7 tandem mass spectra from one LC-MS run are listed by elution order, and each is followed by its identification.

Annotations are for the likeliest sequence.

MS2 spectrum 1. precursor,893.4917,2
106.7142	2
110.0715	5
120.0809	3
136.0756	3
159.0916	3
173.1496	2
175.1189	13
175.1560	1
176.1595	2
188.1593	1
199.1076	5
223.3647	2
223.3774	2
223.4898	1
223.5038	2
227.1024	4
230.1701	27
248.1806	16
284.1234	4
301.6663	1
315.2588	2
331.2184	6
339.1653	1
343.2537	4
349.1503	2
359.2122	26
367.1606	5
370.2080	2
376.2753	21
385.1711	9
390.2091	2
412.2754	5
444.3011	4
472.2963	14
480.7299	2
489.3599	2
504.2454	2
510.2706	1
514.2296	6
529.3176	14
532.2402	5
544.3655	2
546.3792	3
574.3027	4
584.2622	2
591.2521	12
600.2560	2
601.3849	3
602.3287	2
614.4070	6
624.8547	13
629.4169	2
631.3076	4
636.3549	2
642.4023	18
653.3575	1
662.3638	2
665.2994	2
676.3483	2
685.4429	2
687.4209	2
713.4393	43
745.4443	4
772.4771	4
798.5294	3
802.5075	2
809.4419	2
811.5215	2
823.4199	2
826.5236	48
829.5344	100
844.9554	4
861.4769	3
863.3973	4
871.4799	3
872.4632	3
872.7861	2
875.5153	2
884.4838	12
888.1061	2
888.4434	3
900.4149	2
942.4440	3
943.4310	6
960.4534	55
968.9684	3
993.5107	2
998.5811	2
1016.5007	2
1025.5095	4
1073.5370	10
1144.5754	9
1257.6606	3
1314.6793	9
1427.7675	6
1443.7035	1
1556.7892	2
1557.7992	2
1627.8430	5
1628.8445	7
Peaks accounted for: 159.0916 = Imm-W | 175.1189 = y1 | 199.1076 = PT internal | 230.1701 = cleaved tag | 331.2184 = a1 | 359.2122 = b1 | 390.2091 = y4 | 444.3011 = a2 | 472.2963 = b2 | 480.7299 = y9^2+ | 529.3176 = b3 | 591.2521 = y5-NH3 | 614.4070 = a4 | 642.4023 = b4 | 665.2994 = y6 | 685.4429 = a5 | 713.4393 = b5 | 798.5294 = a6 | 826.5236 = b6 | 863.3973 = y8 | 884.4838 = precursor-H2O^2+ | 942.4440 = y9-H2O | 943.4310 = y9-NH3 | 960.4534 = y9 | 1073.5370 = y10 | 1144.5754 = y11 | 1257.6606 = y12 | 1314.6793 = y13 | 1427.7675 = y14
Peptide candidates: {"[TMT6plex]-ELGLALPPTGW[Dioxidation]GSAR": 0.90}
PTMs: a TMT 6/10/11-plex tag on the N-terminus and dioxidation on W11 | Protein's organism: Oceanidesulfovibrio marinus | Neutral mass: 1784.969 Da | Residues whose order the peaks leave open: P8-T9, G10-W11, G12-A14

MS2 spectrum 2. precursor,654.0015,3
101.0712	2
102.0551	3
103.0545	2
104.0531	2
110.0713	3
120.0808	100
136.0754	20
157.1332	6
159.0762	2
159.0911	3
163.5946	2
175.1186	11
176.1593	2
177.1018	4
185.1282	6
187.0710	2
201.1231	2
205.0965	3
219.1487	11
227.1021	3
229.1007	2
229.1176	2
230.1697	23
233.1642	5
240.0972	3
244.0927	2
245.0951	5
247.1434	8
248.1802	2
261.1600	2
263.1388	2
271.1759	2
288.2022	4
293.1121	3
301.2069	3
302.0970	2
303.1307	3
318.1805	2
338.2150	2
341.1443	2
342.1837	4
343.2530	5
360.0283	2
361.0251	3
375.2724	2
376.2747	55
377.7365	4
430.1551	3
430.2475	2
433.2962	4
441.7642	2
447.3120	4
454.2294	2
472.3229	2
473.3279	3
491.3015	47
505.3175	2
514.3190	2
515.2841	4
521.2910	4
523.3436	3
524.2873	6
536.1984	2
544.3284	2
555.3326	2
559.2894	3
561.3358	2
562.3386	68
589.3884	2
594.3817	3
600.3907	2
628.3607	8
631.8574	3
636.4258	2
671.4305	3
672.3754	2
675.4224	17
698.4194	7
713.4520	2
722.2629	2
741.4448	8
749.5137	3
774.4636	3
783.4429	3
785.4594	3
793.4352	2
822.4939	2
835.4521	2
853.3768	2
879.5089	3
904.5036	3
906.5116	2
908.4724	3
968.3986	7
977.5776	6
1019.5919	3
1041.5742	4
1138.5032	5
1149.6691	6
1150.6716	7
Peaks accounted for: 101.0712 = Imm-Q | 102.0551 = Imm-E | 120.0808 = Imm-F | 136.0754 = Imm-Y | 157.1332 = LA-CO internal | 159.0762 = DA-CO internal | 177.1018 = GF-CO internal | 185.1282 = LA internal | 187.0710 = DA internal | 201.1231 = DL-CO internal | 205.0965 = GF internal | 219.1487 = a2 | 229.1176 = DL internal | 230.1697 = cleaved tag | 233.1642 = FL-CO internal | 244.0927 = QD internal | 247.1434 = b2 | 261.1600 = FL internal | 293.1121 = YE internal | 302.0970 = DAD internal | 318.1805 = LGF internal | 338.2150 = y4^2+ | 376.2747 = y1 | 430.1551 = QDAD internal | 491.3015 = y2 | 536.1984 = YEQD internal | 544.3284 = y3-H2O | 562.3386 = y3 | 675.4224 = y4 | 822.4939 = y5 | 853.3768 = b7 | 879.5089 = y6 | 968.3986 = b8 | 1138.5032 = b10
Peptide candidates: {"VFYEQDADLGFLADK[TMT6plex]": 0.99}
PTMs: a TMT 6/10/11-plex tag on K15 | Protein's organism: Oceanidesulfovibrio marinus | Neutral mass: 1958.983 Da | Residues whose order the peaks leave open: V1-F2, Y3-A7

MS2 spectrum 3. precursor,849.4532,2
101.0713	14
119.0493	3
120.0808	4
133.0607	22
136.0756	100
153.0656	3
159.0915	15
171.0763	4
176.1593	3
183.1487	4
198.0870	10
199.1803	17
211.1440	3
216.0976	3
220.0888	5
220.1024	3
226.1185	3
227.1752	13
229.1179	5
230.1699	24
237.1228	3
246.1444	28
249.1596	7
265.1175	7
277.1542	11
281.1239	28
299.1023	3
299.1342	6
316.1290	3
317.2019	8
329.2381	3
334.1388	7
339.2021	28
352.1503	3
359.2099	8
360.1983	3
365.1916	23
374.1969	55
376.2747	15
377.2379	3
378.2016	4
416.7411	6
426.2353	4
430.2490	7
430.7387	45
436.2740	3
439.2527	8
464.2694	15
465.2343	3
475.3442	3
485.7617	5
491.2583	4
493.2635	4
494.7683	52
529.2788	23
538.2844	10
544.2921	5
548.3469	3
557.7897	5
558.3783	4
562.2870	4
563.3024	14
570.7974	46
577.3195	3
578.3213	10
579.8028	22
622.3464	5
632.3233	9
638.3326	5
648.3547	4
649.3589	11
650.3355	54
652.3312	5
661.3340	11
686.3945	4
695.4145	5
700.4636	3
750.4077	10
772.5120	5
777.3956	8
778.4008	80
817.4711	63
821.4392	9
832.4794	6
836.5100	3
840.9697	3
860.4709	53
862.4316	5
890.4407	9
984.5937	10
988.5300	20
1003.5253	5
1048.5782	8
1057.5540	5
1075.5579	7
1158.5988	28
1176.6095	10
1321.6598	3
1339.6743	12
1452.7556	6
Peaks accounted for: 101.0713 = Imm-Q | 120.0808 = Imm-F | 133.0607 = y1 | 136.0756 = Imm-Y | 229.1179 = y2-NH3 | 230.1699 = cleaved tag | 246.1444 = y2 | 334.1388 = STY-H2O internal | 339.2021 = PIQ internal | 352.1503 = STY internal | 377.2379 = b1 | 378.2016 = TYL internal | 426.2353 = SPIQ internal | 465.2343 = STYL internal | 563.3024 = b3 | 632.3233 = b4-H2O | 650.3355 = b4 | 832.4794 = a6 | 860.4709 = b6 | 988.5300 = b7 | 1057.5540 = b8-H2O | 1075.5579 = b8 | 1158.5988 = b9-H2O | 1176.6095 = b9 | 1321.6598 = y12 | 1339.6743 = b10 | 1452.7556 = b11
Peptide candidates: {"[TMT6plex]-FGESPIQSTYLIN": 0.99}
PTMs: a TMT 6/10/11-plex tag on the N-terminus | Protein's organism: Oceanidesulfovibrio marinus | Neutral mass: 1696.892 Da | Residues whose order the peaks leave open: G2-E3, P5-I6

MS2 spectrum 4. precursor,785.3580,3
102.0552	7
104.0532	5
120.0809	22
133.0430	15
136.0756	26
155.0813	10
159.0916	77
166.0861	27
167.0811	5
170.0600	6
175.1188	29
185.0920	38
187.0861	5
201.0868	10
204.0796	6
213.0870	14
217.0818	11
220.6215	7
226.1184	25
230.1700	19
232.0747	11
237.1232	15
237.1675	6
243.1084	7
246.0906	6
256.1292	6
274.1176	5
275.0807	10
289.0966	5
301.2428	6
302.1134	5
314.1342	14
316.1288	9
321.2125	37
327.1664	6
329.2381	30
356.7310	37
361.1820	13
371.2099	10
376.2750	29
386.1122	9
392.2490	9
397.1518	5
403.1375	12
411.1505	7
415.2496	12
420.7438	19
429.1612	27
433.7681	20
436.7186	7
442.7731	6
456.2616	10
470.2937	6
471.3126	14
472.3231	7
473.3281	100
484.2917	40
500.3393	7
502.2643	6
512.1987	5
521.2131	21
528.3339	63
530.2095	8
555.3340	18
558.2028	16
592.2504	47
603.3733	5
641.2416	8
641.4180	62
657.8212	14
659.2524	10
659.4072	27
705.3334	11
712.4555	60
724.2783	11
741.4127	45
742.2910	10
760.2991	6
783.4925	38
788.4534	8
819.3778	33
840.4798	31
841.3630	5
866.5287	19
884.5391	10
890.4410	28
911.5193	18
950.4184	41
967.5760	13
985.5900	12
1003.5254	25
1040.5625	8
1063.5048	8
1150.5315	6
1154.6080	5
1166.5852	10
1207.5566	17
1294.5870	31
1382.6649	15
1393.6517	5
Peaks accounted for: 102.0552 = Imm-E | 120.0809 = Imm-F | 133.0430 = Imm-C(cam) | 159.0916 = Imm-W | 166.0861 = y1 | 230.1700 = cleaved tag | 237.1232 = y2 | 301.2428 = a1 | 329.2381 = b1 | 397.1518 = y3 | 555.3340 = b3 | 741.4127 = b4 | 840.4798 = b5 | 911.5193 = b6 | 1040.5625 = b7 | 1154.6080 = b8
Peptide candidates: {"[TMT6plex]-VPEWVAENC[Carbamidomethyl]IQC[Carbamidomethyl]NQC[Carbamidomethyl]AF": 0.99}
PTMs: a TMT 6/10/11-plex tag on the N-terminus, carbamidomethylation on C9, carbamidomethylation on C12 and carbamidomethylation on C15 | Protein's organism: Oceanidesulfovibrio marinus | Neutral mass: 2353.052 Da | Residues whose order the peaks leave open: P2-E3, C9-Q14

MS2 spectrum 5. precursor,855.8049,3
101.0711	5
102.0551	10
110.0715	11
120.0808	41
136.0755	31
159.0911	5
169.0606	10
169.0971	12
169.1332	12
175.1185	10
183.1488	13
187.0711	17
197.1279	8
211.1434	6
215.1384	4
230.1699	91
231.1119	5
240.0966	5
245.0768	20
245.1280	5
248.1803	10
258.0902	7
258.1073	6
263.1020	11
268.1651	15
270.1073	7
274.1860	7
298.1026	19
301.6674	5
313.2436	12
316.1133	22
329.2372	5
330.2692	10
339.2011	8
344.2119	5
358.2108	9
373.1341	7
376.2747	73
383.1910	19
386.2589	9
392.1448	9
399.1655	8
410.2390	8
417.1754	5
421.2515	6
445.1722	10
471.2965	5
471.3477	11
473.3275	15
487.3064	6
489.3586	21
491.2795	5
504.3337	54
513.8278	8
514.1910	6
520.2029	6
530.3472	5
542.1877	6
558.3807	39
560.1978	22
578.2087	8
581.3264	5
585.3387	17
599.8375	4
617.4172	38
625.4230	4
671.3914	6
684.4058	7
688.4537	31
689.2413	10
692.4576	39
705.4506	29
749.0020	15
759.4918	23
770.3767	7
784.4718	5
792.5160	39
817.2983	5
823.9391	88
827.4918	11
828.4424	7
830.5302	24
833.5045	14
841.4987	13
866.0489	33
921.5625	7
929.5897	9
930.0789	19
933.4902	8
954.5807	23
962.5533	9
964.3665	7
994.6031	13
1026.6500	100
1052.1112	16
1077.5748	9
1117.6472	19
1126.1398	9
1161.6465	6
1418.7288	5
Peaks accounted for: 101.0711 = Imm-Q | 102.0551 = a1 | 120.0808 = Imm-F | 169.0606 = b2-H2O | 169.1332 = PV-CO internal | 187.0711 = b2 | 197.1279 = PV internal | 230.1699 = cleaved tag | 240.0966 = EQ-H2O internal | 245.0768 = DE internal | 258.1073 = EQ internal | 263.1020 = FD internal | 268.1651 = PVA internal | 298.1026 = b3-H2O | 316.1133 = b3 | 339.2011 = PVAA internal | 373.1341 = DEQ internal | 376.2747 = y1 | 392.1448 = EFD internal | 410.2390 = PVAAA internal | 445.1722 = b4-H2O | 471.3477 = LK[TMT6plex] internal | 487.3064 = y2-NH3 | 504.3337 = y2 | 513.8278 = y8^2+ | 520.2029 = FDEQ internal | 558.3807 = SLK[TMT6plex] internal | 560.1978 = b5-H2O | 578.2087 = b5 | 617.4172 = y3 | 625.4230 = K[TMT6plex]PVA internal | 688.4537 = y4 | 689.2413 = b6-H2O | 692.4576 = y9^2+ | 705.4506 = FSLK[TMT6plex] internal | 749.0020 = y10^2+ | 759.4918 = y5 | 770.3767 = b11^2+ | 792.5160 = y11^2+ | 817.2983 = b7-H2O | 830.5302 = y6 | 866.0489 = y12^2+ | 921.5625 = y13-NH3^2+ | 929.5897 = y7 | 930.0789 = y13^2+ | 964.3665 = b8-H2O | 994.6031 = y14^2+ | 1026.6500 = y8 | 1052.1112 = y15^2+
Peptide candidates: {"EGEFDEQFSLK[TMT6plex]PVAAALQK[TMT6plex]": 0.99}
PTMs: a TMT 6/10/11-plex tag on K11 and a TMT 6/10/11-plex tag on K19 | Protein's organism: Oceanidesulfovibrio marinus | Neutral mass: 2564.393 Da | Residues whose order the peaks leave open: E1-G2

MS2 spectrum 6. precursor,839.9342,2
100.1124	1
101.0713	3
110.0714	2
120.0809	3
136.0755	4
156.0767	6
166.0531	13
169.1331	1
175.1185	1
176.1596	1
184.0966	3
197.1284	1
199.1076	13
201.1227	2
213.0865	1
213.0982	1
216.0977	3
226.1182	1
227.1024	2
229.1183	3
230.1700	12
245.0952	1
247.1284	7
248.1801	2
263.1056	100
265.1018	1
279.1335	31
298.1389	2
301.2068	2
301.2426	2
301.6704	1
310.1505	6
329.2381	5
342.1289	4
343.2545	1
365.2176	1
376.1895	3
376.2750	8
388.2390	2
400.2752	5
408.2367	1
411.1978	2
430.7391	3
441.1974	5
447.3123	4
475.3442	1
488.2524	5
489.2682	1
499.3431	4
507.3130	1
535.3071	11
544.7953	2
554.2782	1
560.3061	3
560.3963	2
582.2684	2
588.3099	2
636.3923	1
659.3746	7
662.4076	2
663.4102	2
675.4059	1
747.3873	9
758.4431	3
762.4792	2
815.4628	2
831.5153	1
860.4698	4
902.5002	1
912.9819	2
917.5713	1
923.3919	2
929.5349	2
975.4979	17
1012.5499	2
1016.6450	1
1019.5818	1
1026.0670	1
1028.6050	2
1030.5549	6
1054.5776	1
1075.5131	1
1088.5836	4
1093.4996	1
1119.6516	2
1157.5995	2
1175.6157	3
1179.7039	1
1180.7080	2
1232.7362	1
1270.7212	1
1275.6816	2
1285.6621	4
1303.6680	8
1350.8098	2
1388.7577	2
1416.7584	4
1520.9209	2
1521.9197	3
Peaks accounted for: 101.0713 = Imm-Q | 120.0809 = Imm-F | 166.0531 = y1 | 199.1076 = y2-CH4SO | 201.1227 = LS internal | 213.0865 = PD internal | 216.0977 = SQ internal | 229.1183 = DL internal | 230.1700 = cleaved tag | 245.0952 = y2-H2O | 263.1056 = y2 | 301.2068 = b1 | 376.1895 = y3 | 388.2390 = b2 | 441.1974 = PDLD internal | 507.3130 = a3 | 535.3071 = b3 | 554.2782 = PDLDL internal | 747.3873 = b5 | 860.4698 = b6 | 975.4979 = b7 | 1088.5836 = b8 | 1157.5995 = b9-H2O | 1175.6157 = b9 | 1275.6816 = a10 | 1285.6621 = b10-H2O | 1303.6680 = b10 | 1388.7577 = a11 | 1416.7584 = b11
Peptide candidates: {"[TMT6plex]-ASFPDLDLSQIPM[Oxidation]": 0.99}
PTMs: a TMT 6/10/11-plex tag on the N-terminus and oxidation on M13 | Neutral mass: 1677.854 Da | Residues whose order the peaks leave open: P4-D5

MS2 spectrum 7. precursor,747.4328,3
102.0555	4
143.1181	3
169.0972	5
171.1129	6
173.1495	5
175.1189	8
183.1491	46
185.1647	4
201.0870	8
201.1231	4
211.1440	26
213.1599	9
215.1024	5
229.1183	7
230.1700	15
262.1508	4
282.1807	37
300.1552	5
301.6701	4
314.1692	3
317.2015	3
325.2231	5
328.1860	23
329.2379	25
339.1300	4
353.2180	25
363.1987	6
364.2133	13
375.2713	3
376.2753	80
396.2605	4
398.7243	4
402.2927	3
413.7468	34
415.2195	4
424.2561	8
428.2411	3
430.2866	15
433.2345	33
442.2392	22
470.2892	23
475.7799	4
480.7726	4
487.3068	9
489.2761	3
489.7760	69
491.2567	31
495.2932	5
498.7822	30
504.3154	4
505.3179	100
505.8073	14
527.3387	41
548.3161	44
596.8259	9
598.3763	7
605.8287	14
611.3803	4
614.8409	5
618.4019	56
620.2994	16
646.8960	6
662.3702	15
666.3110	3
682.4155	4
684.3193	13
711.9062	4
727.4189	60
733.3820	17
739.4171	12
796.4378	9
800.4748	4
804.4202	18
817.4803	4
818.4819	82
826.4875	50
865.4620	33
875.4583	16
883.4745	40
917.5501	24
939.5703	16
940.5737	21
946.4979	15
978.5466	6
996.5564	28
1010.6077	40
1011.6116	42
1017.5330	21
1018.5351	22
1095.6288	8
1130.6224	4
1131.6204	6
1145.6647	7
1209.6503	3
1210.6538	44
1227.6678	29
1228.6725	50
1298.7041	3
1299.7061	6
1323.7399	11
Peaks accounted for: 102.0555 = Imm-E | 175.1189 = y1 | 230.1700 = cleaved tag | 262.1508 = y2 | 282.1807 = LPA internal | 300.1552 = AEV internal | 314.1692 = ALE internal | 317.2015 = b1 | 353.2180 = APIA internal | 363.1987 = y3 | 402.2927 = a2 | 424.2561 = PIAAA internal | 430.2866 = b2 | 491.2567 = y5 | 495.2932 = PIAAAA internal | 527.3387 = b3 | 598.3763 = b4 | 605.8287 = y13-NH3^2+ | 620.2994 = y6 | 727.4189 = b5 | 733.3820 = y7 | 804.4202 = y8 | 826.4875 = b6 | 875.4583 = y9 | 939.5703 = b7 | 940.5737 = b7 M+1 | 946.4979 = y10 | 1010.6077 = b8 | 1011.6116 = b8 M+1 | 1017.5330 = y11 | 1018.5351 = y11 M+1 | 1130.6224 = y12 | 1131.6204 = y12 M+1 | 1209.6503 = y13-H2O | 1210.6538 = y13-H2O M+1 | 1227.6678 = y13 | 1228.6725 = y13 M+1 | 1298.7041 = y14 | 1299.7061 = y14 M+1
Peptide candidates: {"[TMT6plex]-SLPAEVLAPIAAAALEGATSR selected as M+3": 0.99}
PTMs: a TMT 6/10/11-plex tag on the N-terminus | Protein's organism: Oceanidesulfovibrio marinus | Neutral mass: 2239.277 Da (M+3 peak) | Residues whose order the peaks leave open: G17-A18

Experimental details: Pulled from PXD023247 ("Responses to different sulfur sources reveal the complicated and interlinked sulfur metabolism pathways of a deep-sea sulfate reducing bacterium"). The analysed material came from Oceanidesulfovibrio marinus. Sample conditions: run type: fraction series; strain: CS1; material: cells. Enzymatic digestion was performed using trypsin. Note that the data were acquired on Q Exactive Plus with HCD fragmentation.